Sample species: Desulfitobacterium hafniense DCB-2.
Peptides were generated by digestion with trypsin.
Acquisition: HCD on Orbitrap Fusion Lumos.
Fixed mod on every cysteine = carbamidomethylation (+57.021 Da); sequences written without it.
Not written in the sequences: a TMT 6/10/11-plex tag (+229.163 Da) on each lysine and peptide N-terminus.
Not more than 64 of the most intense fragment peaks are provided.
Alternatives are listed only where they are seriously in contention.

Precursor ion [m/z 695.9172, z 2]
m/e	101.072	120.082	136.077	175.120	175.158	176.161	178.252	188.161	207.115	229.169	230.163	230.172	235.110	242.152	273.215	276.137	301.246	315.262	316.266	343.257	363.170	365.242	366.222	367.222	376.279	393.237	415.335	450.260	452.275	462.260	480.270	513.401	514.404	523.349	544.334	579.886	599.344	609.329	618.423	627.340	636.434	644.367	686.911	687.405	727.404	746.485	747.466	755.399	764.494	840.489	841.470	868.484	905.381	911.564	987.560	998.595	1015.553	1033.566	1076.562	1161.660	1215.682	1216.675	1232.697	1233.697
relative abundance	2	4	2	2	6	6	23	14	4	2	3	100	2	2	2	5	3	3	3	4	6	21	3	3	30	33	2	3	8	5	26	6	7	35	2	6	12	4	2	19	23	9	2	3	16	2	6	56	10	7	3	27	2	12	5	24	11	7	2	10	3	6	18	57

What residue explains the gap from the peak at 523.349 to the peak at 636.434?
A residue mass of 113.084, that of leucine or isoleucine (L/I), matches the observed gap of 113.085.

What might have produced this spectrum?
{"YSFQIFK": 0.99}

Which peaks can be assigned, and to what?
[(376.28, "y1"), (523.35, "y2"), (636.43, "y3"), (764.49, "y4"), (911.56, "y5"), (998.60, "y6"), (393.24, "b1"), (480.27, "b2"), (627.34, "b3"), (755.40, "b4"), (868.48, "b5"), (1015.55, "b6"), (618.42, "y3-H2O"), (746.49, "y4-H2O"), (747.47, "y4-NH3"), (462.26, "b2-H2O"), (609.33, "b3-H2O"), (365.24, "a1"), (452.28, "a2"), (599.34, "a3"), (727.40, "a4"), (840.49, "a5"), (987.56, "a6"), (686.91, "prec-H2O++"), (687.41, "prec-NH3++"), (207.12, "int(SF-CO)"), (235.11, "int(SF)"), (242.15, "int(QI)"), (276.14, "int(FQ)"), (363.17, "int(SFQ)"), (101.07, "imm(Q)"), (120.08, "imm(F)"), (136.08, "imm(Y)"), (230.17, "intact tag")]